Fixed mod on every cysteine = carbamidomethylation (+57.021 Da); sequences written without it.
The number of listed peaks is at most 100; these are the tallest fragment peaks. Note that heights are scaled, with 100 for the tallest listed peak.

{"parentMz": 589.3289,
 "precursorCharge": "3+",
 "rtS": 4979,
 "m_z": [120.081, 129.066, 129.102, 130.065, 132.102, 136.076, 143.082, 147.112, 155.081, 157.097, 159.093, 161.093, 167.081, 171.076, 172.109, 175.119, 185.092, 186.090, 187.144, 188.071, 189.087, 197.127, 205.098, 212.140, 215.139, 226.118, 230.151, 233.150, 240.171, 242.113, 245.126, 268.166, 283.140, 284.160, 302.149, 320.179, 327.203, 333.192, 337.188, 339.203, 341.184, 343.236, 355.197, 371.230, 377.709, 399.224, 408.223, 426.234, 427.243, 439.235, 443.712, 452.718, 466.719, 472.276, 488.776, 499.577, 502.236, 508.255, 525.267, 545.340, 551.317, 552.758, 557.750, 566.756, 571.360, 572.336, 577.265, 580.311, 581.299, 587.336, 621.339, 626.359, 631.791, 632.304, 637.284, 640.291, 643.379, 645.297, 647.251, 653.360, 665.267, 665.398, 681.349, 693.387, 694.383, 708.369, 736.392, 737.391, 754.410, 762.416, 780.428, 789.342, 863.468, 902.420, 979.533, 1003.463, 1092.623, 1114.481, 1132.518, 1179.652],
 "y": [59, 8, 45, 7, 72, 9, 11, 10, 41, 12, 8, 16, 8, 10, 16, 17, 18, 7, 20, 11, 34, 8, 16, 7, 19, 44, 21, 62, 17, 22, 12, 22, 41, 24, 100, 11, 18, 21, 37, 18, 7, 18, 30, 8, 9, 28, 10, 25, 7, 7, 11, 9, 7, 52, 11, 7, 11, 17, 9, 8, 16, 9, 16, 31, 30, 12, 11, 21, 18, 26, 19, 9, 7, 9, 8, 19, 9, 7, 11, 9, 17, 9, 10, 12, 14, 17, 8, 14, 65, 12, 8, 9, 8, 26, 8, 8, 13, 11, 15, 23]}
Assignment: TKLEPGQPQLSPGISTI
Assignment confidence: 0.99
Competing matches: -
Calculated monoisotopic mass: 1764.9622 Da
Mass error: +1.5 ppm
Matched intensity: 37%
Measured neutral mass: 1764.965 Da
Explained peaks:
132.102 y1+
233.150 y2+
320.179 y3+
587.336 y6+
230.151 b2+
343.236 b3+
472.276 b4+
626.359 b6+
754.410 b7+
377.709 b7++
426.234 b8++
979.533 b9+
1092.623 b10+
1179.652 b11+
215.139 y2-H2O+
212.140 b2-H2O+
551.317 b5-H2O+
736.392 b7-H2O+
737.391 b7-NH3+
242.113 internal SPG
268.166 internal PGI
283.140 internal PGQ
339.203 internal PQL
355.197 internal LSPG
371.230 internal KLE
508.255 internal PGQPQ
580.311 internal PQLSPG
621.339 internal PGQPQL

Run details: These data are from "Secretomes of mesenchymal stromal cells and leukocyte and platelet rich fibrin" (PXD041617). The sample is from Homo sapiens. The proteins were cleaved with trypsin. Instrument: LTQ Orbitrap Elite, HCD.